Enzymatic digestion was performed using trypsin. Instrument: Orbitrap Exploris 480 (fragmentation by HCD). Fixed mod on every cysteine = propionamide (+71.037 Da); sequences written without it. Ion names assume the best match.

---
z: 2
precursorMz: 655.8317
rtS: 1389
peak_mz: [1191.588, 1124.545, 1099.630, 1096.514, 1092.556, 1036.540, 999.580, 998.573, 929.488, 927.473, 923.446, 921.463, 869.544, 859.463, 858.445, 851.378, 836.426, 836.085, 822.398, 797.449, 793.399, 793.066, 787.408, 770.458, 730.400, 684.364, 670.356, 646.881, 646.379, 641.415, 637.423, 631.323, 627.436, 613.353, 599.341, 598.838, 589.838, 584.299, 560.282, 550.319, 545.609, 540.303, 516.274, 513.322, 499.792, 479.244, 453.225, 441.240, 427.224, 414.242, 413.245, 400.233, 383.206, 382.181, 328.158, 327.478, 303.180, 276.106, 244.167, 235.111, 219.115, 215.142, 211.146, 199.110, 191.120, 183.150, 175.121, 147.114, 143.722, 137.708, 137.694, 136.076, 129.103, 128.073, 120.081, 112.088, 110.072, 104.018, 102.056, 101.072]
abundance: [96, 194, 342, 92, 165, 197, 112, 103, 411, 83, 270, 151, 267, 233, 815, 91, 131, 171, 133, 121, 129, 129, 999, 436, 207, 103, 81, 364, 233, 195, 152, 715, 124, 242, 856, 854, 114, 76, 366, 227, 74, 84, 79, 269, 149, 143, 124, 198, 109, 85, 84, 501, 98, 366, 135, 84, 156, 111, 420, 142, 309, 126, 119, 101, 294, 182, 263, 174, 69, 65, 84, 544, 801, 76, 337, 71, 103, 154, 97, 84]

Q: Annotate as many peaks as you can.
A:
102.056  imm. E
112.088  imm. R-NH3
120.081  imm. F
136.076  imm. Y
175.121  y(1)
191.120  a(2)
219.115  b(2)
303.180  y(3)
382.181  b(3)
453.225  b(4)
560.282  y(6)
631.323  y(7)
730.400  y(8)
787.408  y(9)
858.445  y(10)
929.488  y(11)
1092.556  y(12)

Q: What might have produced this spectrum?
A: AFYAAGVAGAEGAR
Match probability: 0.99

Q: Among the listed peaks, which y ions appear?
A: y1, y3, y6, y7, y8, y9, y10, y11 and y12.

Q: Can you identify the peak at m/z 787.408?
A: The peak at m/z 787.408 is the ion y(9), which here means the last 9 residues (GVAGAEGAR), charge 1+.